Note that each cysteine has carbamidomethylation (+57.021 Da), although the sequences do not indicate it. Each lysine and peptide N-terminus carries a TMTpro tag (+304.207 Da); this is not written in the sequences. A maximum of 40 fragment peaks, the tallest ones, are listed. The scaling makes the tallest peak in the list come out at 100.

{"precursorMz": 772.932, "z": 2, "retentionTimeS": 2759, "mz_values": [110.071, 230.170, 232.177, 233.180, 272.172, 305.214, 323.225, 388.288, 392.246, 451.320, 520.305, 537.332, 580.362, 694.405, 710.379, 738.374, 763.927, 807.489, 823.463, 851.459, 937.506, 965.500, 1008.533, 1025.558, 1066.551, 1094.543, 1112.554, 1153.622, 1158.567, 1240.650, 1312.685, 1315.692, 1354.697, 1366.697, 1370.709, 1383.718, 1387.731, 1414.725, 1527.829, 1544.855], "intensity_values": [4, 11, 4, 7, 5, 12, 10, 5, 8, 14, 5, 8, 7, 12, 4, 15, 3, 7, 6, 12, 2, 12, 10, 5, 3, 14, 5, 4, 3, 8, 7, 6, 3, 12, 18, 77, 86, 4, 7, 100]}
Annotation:
ion	m/z
y1	451.320
y2	580.362
y3	694.405
y4	807.489
y5	1025.558
y6	1153.622
b1	392.246
b2	520.305
b3	738.374
b4	851.459
b5	965.500
b6	1094.543
y5-NH3	1008.533
a3	710.379
a4	823.463
a5	937.506
a6	1066.551
parent-H2O²⁺	763.927
parent	1544.855
intact tag	305.214
Peptide call: SQW(diox)LNEK - 0.90
Chemical formula: C56[13C]14H111N13[15N]4O21
Calculated mass: 1543.8492 Da
Residues whose order the peaks leave open: none

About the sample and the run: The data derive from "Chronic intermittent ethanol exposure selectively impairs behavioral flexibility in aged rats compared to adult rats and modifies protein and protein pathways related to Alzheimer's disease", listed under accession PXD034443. The biological source of the sample is Rattus norvegicus. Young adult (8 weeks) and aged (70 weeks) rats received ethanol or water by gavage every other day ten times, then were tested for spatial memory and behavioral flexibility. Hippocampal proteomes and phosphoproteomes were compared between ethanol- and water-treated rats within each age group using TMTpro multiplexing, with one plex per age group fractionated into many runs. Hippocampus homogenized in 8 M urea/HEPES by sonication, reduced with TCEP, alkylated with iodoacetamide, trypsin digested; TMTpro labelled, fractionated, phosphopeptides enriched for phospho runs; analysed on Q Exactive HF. The sample: material: hippocampus; time: aged (70 weeks old at start); tmt mix: ethanol gavage and water gavage rats; fraction: 8. Digestion of the proteins employed trypsin. The mass spectrometer used for acquisition was Q Exactive HF.